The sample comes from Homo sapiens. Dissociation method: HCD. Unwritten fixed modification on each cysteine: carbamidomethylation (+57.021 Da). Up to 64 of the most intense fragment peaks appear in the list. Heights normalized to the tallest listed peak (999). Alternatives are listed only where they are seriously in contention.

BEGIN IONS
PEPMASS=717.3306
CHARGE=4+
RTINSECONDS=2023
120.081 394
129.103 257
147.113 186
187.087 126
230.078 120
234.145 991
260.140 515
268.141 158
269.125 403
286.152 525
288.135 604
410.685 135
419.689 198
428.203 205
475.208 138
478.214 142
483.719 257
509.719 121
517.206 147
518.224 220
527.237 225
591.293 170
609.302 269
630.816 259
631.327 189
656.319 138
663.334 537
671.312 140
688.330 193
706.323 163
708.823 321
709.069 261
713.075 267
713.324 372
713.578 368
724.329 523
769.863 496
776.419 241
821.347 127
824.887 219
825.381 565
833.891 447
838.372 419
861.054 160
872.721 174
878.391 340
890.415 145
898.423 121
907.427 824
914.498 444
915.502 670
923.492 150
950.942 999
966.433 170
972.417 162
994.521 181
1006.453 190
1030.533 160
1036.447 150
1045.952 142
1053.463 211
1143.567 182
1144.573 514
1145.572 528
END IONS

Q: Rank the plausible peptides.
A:
1) ERPPEDNQSFQYDHEAFLGKEDSK | 99%

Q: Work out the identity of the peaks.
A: 120.081 = immonium F | 129.103 = y_1-H2O | 147.113 = y_1 | 230.078 = DN internal | 234.145 = y_2 | 268.141 = b_2-H2O | 269.125 = b_2-NH3 | 286.152 = b_2 | 410.685 = b_7-H2O^2 | 419.689 = b_7^2 | 475.208 = b_8-NH3^2 | 478.214 = y_4 | 483.719 = b_8^2 | 518.224 = b_9-H2O^2 | 527.237 = b_9^2 | 591.293 = b_5-H2O | 609.302 = b_5 | 630.816 = y_11^2 | 663.334 = y_6 | 688.330 = y_12^2 | 706.323 = b_6-H2O | 713.075 = precursor-NH3^4 | 713.324 = precursor-NH3^4 13C | 713.578 = precursor-NH3^4 13C2 | 724.329 = b_6 | 769.863 = y_13^2 | 776.419 = y_7 | 821.347 = b_7-NH3 | 824.887 = y_14-H2O^2 | 825.381 = y_14-NH3^2 | 833.891 = y_14^2 | 838.372 = b_7 | 861.054 = y_22^3 | 878.391 = b_22^3 | 898.423 = y_15-H2O^2 | 907.427 = y_15^2 | 923.492 = y_8 | 950.942 = y_16^2 | 966.433 = b_8 | 972.417 = b_16^2 | 994.521 = y_9 | 1006.453 = y_17-NH3^2 | 1045.952 = b_17^2 | 1053.463 = b_9